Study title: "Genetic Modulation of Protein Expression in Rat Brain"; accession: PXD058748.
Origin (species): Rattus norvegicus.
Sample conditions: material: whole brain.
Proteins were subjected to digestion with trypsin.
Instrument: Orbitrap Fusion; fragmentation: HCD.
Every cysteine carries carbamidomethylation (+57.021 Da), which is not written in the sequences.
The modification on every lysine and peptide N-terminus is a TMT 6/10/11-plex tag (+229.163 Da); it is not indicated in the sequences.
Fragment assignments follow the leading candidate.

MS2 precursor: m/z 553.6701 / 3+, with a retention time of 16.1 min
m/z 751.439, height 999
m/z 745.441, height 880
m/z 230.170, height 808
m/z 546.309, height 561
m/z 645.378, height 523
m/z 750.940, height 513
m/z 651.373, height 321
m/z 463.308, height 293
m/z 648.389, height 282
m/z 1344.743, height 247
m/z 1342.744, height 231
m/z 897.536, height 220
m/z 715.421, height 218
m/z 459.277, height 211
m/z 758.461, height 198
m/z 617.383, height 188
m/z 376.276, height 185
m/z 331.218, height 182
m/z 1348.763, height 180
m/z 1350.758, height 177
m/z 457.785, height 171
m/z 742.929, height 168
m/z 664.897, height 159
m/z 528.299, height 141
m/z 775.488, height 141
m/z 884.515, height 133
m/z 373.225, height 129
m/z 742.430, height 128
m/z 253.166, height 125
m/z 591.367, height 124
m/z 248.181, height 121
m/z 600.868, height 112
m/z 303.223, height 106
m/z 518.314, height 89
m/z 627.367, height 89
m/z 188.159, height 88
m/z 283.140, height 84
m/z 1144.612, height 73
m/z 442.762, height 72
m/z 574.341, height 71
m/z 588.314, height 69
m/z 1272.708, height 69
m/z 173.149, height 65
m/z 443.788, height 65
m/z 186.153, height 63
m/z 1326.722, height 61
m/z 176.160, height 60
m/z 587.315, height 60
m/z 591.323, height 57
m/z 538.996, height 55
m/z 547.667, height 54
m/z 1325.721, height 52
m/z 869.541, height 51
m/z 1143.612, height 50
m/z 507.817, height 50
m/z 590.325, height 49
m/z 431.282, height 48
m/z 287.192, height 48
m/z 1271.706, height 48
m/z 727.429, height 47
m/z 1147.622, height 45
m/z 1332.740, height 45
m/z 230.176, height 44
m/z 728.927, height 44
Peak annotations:
| m/z | ion |
|---|---|
| 745.441 | y5 |
| 230.170 | intact tag |
| 546.309 | b3 |
| 645.378 | b4 |
| 463.308 | y2 |
| 648.389 | y4 |
| 897.536 | b6-17 |
| 459.277 | b2 |
| 758.461 | b5 |
| 617.383 | a4 |
| 376.276 | y1 |
| 331.218 | b1 |
| 457.785 | b6^2 |
| 664.897 | y10^2 |
| 528.299 | b3-18 |
| 884.515 | y6-17 |
| 373.225 | y5^2 |
| 591.367 | y3 |
| 600.868 | y9^2 |
| 303.223 | a1 |
| 518.314 | a3 |
| 627.367 | b4-18 |
| 283.140 | internal PGQ |
| 442.762 | y6-17^2 |
| 574.341 | y3-17 |
| 547.667 | p-18^3 |
| 507.817 | y7^2 |
| 431.282 | a2 |
| 727.429 | y5-18 |
Best candidate: TQSVLRPGQSK
Match probability: 99%
Modified residues: only the fixed ones
Elemental formula: C66[13C]8H129N19[15N]2O21
Calculated mass: 1657.9881 Da
Intensity explained: 56%
Cleavages seen: 10 of 10
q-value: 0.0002
Organism: Rattus norvegicus
Precursor neutral mass: 1657.988 Da